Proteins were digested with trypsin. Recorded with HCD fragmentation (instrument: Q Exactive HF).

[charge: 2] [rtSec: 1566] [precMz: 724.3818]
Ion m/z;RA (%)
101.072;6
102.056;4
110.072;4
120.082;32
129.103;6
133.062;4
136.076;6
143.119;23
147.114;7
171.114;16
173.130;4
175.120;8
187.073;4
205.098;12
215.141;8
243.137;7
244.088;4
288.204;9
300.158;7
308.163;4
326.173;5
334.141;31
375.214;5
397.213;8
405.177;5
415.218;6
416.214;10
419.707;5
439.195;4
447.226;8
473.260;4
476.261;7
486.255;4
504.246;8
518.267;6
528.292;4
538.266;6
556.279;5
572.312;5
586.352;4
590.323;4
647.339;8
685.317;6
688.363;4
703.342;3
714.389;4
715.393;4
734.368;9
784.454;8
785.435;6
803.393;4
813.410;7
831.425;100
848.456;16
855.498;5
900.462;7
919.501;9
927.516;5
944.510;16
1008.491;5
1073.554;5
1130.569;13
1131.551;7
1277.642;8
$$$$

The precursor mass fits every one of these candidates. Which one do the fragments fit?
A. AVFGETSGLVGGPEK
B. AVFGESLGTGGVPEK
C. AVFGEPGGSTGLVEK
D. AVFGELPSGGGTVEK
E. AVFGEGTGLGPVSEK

AVFGELPSGGGTVEK, choice D.

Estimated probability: 99%
Annotated peaks: 831.43 [y9]; 120.08 [Imm-F]; 334.14 [internal FGE]; 143.12 [a2]; 171.11 [b2]; 944.51 [y10]; 1130.57 [y12]; 205.10 [internal FG]; 416.21 [y9++]; 734.37 [y8]; 647.34 [y7]; 215.14 [internal EL-CO]; 504.25 [b5]; 447.23 [internal FGEL]; 397.21 [internal GELP]; 1277.64 [y13]; 300.16 [internal GEL]; 243.14 [internal EL]; 147.11 [y1]; 813.41 [y9-H2O]; 129.10 [y1-H2O]; 1073.55 [y11]; 572.31 [y6-H2O]; 187.07 [internal GE]; 102.06 [Imm-E]; 590.32 [y6]; 714.39 [b7]